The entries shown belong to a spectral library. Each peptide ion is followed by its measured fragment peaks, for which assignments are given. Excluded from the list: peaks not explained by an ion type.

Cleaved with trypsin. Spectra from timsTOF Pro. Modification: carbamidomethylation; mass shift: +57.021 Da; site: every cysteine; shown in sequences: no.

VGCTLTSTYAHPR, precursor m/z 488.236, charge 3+
(262.084,88) <internal CT>
(272.176,126) <y2>
(317.127,183) <b3>
(372.161,220) <internal YAH>
(392.200,311) <y3-NH3>
(409.228,170) <y3>
(466.720,115) <y8²⁺>
(480.261,675) <y4>
(514.768,101) <y9-NH3²⁺>
(564.779,117) <y10-H2O²⁺>
(573.788,104) <y10²⁺>
(643.322,661) <y5>
(727.355,117) <y6-NH3>
(744.370,473) <y6>
(814.367,160) <y7-NH3>
(831.402,973) <y7>
(932.445,1000) <y8>
Match probability: 0.99

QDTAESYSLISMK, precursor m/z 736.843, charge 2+
(327.123,188) <b3-H2O>
(328.111,277) <b3-NH3>
(345.141,141) <b3>
(365.181,263) <y3>
(399.148,141) <b4-NH3>
(478.265,247) <y4>
(591.352,107) <y5>
(606.296,189) <y11-H2O²⁺>
(615.213,343) <b6-NH3>
(727.837,525) <prec-H2O²⁺>
(841.440,427) <y7>
(928.469,1000) <y8>
(1128.536,141) <y10>
(1229.598,384) <y11>
Match probability: 0.99

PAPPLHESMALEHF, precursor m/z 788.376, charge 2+
(266.146,50) <b3>
(303.141,34) <y2>
(545.264,40) <y4>
(607.284,30) <y10²⁺>
(616.311,27) <y5>
(655.821,43) <y11²⁺>
(695.334,25) <y12-H2O²⁺>
(695.830,30) <y12-H2O²⁺ isotope>
(704.333,1000) <y12²⁺>
(739.859,28) <y13²⁺>
(747.346,35) <y6>
(779.371,25) <prec-H2O²⁺>
(834.378,33) <y7>
(963.416,29) <y8>
(1031.484,25) <b10>
Match probability: 0.99

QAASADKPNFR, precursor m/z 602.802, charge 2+
(254.114,39) <b3-NH3>
(341.141,79) <b4-NH3>
(436.227,143) <y3>
(467.730,82) <y8²⁺>
(503.259,57) <y9²⁺>
(526.222,141) <b6-H2O>
(533.278,584) <y4>
(538.772,146) <y10²⁺>
(593.797,346) <prec-H2O²⁺>
(594.292,1000) <prec-NH3²⁺>
(644.346,118) <y5-NH3>
(654.323,47) <b7-H2O>
(661.366,432) <y5>
(776.399,304) <y6>
(847.432,252) <y7>
(934.462,588) <y8>
(987.494,49) <y9-H2O>
(1005.498,152) <y9>
Match probability: 0.99